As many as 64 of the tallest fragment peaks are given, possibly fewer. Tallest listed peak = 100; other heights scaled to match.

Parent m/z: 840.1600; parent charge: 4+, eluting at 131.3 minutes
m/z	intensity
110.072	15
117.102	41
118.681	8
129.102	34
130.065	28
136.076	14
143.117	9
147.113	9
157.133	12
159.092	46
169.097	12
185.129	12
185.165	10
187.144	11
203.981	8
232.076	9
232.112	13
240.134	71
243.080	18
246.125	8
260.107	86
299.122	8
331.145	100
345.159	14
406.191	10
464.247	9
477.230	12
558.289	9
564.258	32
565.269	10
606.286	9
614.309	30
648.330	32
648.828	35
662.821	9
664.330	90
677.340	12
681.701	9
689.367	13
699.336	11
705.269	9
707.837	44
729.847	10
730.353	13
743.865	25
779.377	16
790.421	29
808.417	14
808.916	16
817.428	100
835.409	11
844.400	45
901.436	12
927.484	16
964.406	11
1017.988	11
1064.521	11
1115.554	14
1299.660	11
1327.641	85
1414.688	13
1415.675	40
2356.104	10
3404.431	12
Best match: VC(cam)ALGGSKAHDGGIYAISWSPDSTHLLSASGDK 99%
Modified residues: carbamidomethylation on C2
Formula: C145H225N41O49S
Monoisotopic mass: 3356.6096 Da
Precursor mass error: +0.4 ppm
Matched intensity: 58%
Backbone bonds with an ion: 17 of 32
Species: Homo sapiens
Order taken from the database: V1-C2, L4-I14, S18-W19, S23-T24, S30-D32
Peak identities: 147.11 [y1 +K]; 406.19 [y4 +SGD]; 477.23 [y5 +A]; 564.26 [y6 +S]; 677.34 [y7 +L]; 790.42 [y8 +L]; 927.48 [y9 +H]; 464.25 [y9++]; 1115.55 [y11 +ST]; 558.29 [y11++]; 1327.64 [y13 +PD]; 664.33 [y13++]; 1414.69 [y14 +S]; 707.84 [y14++]; 844.40 [y16++ +SW]; 1017.99 [y19++ +YAI]; 260.11 [b2 +VC(cam)]; 331.15 [b3 +A]; 743.87 [b15++]; 779.38 [b16++ +A]; 1064.52 [b21++]; 129.10 [y1-H2O]; 699.34 [y14-NH3++]; 835.41 [y16-H2O++]; 232.11 [a2]; 157.13 [internal-AL-CO]; 185.13 [internal-AL]; 232.08 [internal-C(cam)A]; 345.16 [internal-C(cam)AL]; 110.07 [imm(H)]; 136.08 [imm(Y)]; 159.09 [imm(W)]

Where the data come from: This sample is of Homo sapiens origin. Experimental condition: material: peripheral blood mononuclear cells; treatment: inflammatory stimulation plus dexamethasone; extract: cytoplasmic proteins. The proteins underwent trypsin digestion. The spectra were recorded with HCD fragmentation.